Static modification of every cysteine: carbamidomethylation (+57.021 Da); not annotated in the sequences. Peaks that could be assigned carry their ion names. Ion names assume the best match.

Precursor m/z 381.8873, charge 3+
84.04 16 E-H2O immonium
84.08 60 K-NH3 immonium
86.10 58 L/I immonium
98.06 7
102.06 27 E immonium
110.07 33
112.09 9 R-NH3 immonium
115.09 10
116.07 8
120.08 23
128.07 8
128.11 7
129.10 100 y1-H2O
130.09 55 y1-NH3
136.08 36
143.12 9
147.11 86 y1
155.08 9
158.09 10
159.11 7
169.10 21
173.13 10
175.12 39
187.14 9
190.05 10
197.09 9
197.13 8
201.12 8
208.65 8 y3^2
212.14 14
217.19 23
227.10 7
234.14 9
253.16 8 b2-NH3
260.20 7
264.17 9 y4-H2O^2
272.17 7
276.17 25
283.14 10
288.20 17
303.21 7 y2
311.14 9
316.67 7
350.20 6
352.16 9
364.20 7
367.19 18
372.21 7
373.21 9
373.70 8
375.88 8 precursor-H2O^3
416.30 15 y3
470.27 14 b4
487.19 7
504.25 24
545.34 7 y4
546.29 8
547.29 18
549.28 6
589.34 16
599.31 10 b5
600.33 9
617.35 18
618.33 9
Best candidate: LRAEEELRK
Certainty: 99%
Mods: none; Precursor error: -0.6 ppm; Explained intensity: 45%; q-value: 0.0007; Source protein: Phospholipase D1 (Pld1, Q9Z280); Position in protein: 1031-1039; Neutral mass: 1142.640 Da

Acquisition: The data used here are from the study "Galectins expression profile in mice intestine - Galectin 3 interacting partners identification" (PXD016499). Sample source (organism): Mus musculus. Experimental condition: strain: C57BL/6; material: jejunum enterocytes. Protease for the digest: trypsin. The technique used to fragment the peptides was HCD.